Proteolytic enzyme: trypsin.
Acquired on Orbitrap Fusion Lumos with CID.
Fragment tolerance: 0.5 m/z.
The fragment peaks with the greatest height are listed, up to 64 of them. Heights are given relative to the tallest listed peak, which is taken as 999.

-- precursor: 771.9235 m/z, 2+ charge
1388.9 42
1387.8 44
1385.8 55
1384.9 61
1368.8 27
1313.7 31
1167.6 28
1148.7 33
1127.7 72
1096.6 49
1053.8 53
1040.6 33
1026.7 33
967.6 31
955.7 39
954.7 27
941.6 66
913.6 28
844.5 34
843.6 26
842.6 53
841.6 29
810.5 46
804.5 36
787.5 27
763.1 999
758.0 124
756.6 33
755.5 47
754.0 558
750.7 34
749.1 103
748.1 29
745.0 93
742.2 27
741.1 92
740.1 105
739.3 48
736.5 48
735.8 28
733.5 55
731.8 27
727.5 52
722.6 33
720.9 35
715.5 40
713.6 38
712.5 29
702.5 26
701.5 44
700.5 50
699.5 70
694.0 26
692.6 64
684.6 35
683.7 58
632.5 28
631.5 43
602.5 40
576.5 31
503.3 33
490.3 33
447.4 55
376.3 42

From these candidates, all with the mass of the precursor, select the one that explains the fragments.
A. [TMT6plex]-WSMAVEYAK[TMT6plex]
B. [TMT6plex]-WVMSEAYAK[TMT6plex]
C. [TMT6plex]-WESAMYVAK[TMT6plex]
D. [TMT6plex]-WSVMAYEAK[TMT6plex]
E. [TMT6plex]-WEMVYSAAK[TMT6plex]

[TMT6plex]-WSVMAYEAK[TMT6plex] (D). The number of matched b and y ions is 9 for A, 7 for B, 6 for C, 15 for D and 5 for E.

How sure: 99%
Peak assignments:
- 376.3: y1
- 447.4: y2
- 503.3: b2
- 576.5: y3
- 602.5: b3
- 715.5: b4-H2O
- 733.5: b4
- 763.1: precursor-H2O²⁺
- 804.5: b5
- 810.5: y5
- 941.6: y6
- 967.6: b6
- 1040.6: y7
- 1096.6: b7
- 1127.7: y8
- 1167.6: b8